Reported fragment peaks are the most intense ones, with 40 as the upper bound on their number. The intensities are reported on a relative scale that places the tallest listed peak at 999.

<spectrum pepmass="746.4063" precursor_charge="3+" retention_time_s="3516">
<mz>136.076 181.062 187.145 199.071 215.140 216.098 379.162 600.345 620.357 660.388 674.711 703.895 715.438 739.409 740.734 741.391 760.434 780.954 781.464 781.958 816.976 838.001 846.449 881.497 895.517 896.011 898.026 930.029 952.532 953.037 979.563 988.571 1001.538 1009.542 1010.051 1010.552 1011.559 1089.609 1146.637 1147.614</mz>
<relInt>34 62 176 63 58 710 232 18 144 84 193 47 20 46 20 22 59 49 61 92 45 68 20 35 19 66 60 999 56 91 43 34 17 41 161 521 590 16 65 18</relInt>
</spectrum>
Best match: SQYPEIIFLGTGSAIPM[Oxidation]KIR - 99%
Formula: C102H165N25O29S | Error: +2.0 ppm | Backbone bonds with an ion: 10 of 19 | Protein match: Zinc phosphodiesterase ELAC protein 2 (ELAC2, Q9BQ52) | Position in protein: 478-497
Explained peaks:
- y(17)++, 930.03
- b(2), 216.10
- y(18)++, 1011.56
- b(3), 379.16
- y(18)+++, 674.71
- y(17)+++, 620.36
- y(5), 660.39
- y(11), 1146.64
- b(2)-NH3, 199.07
- y(17)-CH4SO++, 898.03
- y(14)++, 760.43
- y(13)++, 703.90
- y(15)++, 816.98
- y(18)-CH4SO++, 979.56
- y(16)++, 881.50
- immonium Y, 136.08
- y(9), 988.57
- p-NH3+++, 740.73
- y(10), 1089.61

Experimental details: The origin of the sample is Homo sapiens. The protease here was trypsin. Fragmented by HCD.